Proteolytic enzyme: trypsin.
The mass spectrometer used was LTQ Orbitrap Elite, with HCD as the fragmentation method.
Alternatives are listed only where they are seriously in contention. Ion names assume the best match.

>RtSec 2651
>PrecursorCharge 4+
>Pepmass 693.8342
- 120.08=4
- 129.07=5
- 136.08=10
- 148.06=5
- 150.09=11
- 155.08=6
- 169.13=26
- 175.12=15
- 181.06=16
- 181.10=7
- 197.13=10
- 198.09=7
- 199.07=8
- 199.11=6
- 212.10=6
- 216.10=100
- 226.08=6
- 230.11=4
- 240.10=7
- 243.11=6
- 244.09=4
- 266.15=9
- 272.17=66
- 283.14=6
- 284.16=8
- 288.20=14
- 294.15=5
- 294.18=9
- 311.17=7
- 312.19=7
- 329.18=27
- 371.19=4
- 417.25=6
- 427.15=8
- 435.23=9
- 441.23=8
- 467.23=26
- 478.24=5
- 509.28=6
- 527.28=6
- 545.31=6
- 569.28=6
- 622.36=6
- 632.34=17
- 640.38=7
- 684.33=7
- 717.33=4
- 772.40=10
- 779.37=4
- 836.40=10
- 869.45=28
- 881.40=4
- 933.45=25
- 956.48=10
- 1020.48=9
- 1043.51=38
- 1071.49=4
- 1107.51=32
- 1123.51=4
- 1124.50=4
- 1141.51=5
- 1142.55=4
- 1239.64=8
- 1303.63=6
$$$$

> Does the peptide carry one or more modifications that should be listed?
Yes, it is modified: oxidation on M21.

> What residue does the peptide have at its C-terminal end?
Arginine, symbol R.

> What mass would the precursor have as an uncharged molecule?
2771.308 Da, the result of (m/z minus 1.00728) times 4.

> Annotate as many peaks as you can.
155.08 int PG
169.13 int PV-28
175.12 y1
181.10 int PT-18
197.13 int PV
198.09 b2-18
199.07 b2-17
199.11 int PT
212.10 int NP
216.10 b2
230.11 int TQ
243.11 int QN
244.09 int QD
266.15 int PVS-18
284.16 int PVS
288.20 y2
294.18 int LPT-18
311.17 b3-18
312.19 int LPT
329.18 b3
371.19 int LEQ
417.25 y3
435.23 y8-64^2+
441.23 int PTLE
467.23 y8^2+
509.28 b5-18
527.28 b5
545.31 y4
622.36 b6-18
632.34 y5
772.40 y7-64
779.37 y6
836.40 y7
869.45 y8-64
933.45 y8
956.48 y9-64
1020.48 y9
1043.51 y10-64
1107.51 y10
1239.64 y12-64
1303.63 y12

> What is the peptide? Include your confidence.
SQLPTLEQDGGTQNPVSSPGM(ox)SQELR
P(correct): 99%
Other contenders: none found

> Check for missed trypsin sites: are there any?
No.